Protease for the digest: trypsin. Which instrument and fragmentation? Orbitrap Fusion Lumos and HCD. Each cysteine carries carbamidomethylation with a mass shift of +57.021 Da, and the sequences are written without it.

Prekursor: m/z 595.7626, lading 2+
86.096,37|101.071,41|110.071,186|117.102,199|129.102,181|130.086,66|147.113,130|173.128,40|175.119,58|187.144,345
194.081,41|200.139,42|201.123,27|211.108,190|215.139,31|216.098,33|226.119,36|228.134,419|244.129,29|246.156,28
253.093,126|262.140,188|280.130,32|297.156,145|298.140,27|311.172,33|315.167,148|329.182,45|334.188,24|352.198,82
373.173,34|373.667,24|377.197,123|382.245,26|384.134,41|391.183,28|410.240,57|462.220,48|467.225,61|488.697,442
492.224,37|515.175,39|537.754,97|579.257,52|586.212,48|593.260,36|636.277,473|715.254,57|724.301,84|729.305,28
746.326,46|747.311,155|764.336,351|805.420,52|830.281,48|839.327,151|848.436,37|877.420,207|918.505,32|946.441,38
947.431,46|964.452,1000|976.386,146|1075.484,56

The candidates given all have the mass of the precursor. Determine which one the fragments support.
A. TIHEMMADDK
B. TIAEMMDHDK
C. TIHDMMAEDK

Chosen: C (TIHDMMAEDK).

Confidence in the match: 99%
Identified fragments:
y1	147.11
y2	262.14
y3	391.18
y4	462.22
y5	593.26
y6	724.30
y7	839.33
y8	976.39
y8 2+	488.70
b2	215.14
b3	352.20
b4	467.23
b6	729.31
y1-H2O	129.10
y1-NH3	130.09
y2-H2O	244.13
y3-H2O	373.17
b3-H2O	334.19
a2	187.14
internal-HDM	384.13
internal-HDMM	515.18
immonium L/I	86.10
immonium H	110.07
Apparently also in the isolation window: VQSLQGSDMAR (2+), giving y1 175.12, b2 228.13, y2 246.16, b3 315.17, y3 377.20, y4 492.22, y5 579.26, y6 636.28, y7 764.34, y8 877.42, y9 964.45